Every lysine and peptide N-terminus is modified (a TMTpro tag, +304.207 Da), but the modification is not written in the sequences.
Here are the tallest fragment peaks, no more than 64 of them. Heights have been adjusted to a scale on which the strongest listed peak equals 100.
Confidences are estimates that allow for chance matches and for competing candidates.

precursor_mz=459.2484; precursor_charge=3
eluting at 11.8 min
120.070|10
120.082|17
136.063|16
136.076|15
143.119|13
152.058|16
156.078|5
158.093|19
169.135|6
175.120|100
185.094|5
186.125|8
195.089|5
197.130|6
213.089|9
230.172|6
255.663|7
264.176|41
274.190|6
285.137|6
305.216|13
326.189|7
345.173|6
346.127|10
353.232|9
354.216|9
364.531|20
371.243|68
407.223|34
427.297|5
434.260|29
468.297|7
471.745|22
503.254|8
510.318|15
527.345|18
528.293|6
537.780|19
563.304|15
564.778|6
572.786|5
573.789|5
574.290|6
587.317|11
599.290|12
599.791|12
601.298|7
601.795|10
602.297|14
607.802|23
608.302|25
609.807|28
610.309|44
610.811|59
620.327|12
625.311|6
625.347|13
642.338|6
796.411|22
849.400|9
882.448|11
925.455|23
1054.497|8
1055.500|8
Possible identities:
1. EEGNDRPVR [0.99]
Monoisotopic mass: 1374.7176 Da
Precursor mass error: +4.2 ppm
Explained intensity: 50%
Cleavages seen: 7 of 8
Precursor neutral mass: 1374.723 Da
Order taken from the database: N4-D5
Assigned peaks:
120.070|10 none
120.082|17 none
136.063|16 none
136.076|15 none
143.119|13 none
152.058|16 none
156.078|5 none
158.093|19 y1-NH3+
169.135|6 int PV-CO
175.120|100 y1+
185.094|5 none
186.125|8 y3++
195.089|5 none
197.130|6 int PV
213.089|9 none
230.172|6 none
255.663|7 y4-NH3++
264.176|41 y4++
274.190|6 y2+
285.137|6 none
305.216|13 tag ion
326.189|7 none
345.173|6 none
346.127|10 none
353.232|9 y3-H2O+
354.216|9 y3-NH3+
364.531|20 none
371.243|68 y3+
407.223|34 y7++
427.297|5 none
434.260|29 b1+
468.297|7 none
471.745|22 y8++
503.254|8 b6++
510.318|15 y4-NH3+
527.345|18 y4+
528.293|6 none
537.780|19 none
563.304|15 b2+
564.778|6 none
572.786|5 none
573.789|5 none
574.290|6 none
587.317|11 none
599.290|12 none
599.791|12 none
601.298|7 none
601.795|10 none
602.297|14 none
607.802|23 none
608.302|25 none
609.807|28 none
610.309|44 none
610.811|59 none
620.327|12 b3+
625.311|6 none
625.347|13 y5-NH3+
642.338|6 none
796.411|22 y7-NH3+
849.400|9 b5+
882.448|11 none
925.455|23 y8-NH3+
1054.497|8 none
1055.500|8 none

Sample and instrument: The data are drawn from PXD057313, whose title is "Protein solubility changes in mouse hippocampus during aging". This sample is of Mus musculus origin. The sample: run type: fraction series; material: hippocampus; fraction: 7. Protease: trypsin. The spectra come from Orbitrap Exploris 480, and fragmentation was by HCD.